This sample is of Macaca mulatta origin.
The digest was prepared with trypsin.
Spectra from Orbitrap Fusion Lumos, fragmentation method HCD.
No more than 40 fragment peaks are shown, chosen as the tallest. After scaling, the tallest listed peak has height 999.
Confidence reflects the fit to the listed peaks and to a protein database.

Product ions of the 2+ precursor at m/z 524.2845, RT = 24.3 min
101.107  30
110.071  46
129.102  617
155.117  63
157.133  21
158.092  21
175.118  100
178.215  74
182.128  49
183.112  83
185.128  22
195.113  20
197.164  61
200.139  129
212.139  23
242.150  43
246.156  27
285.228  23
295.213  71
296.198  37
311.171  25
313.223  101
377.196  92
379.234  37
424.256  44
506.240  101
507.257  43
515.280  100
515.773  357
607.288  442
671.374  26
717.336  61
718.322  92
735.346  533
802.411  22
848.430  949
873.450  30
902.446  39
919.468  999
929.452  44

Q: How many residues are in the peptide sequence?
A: The peptide is 9 residues long.

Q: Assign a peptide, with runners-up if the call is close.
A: KALQTEMAR - 0.99

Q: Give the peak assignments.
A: y1 175.12, y2 246.16, y3 377.20, y4 506.24, y5 607.29, y6 735.35, y7 848.43, y8 919.47, b2 200.14, b3 313.22, b6 671.37, b7 802.41, b8 873.45, y1-NH3 158.09, y6-H2O 717.34, y6-NH3 718.32, y8-NH3 902.45, b2-H2O 182.13, b2-NH3 183.11, b3-H2O 295.21, b3-NH3 296.20, b4-NH3 424.26, b4-H2O(2+) 212.14, a1 101.11, a3 285.23, precursor-H2O(2+) 515.28, precursor-NH3(2+) 515.77, int. AL-CO 157.13, int. AL 185.13, int. LQ 242.15

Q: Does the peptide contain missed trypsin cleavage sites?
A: n = 1; after K1.

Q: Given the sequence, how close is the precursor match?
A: Referenced to the computed m/z of 524.2844, the error is +0.2 ppm.

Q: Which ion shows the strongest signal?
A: Peak m/z 919.468 -> y8: the last 8 residues (ALQTEMAR), charge 1+.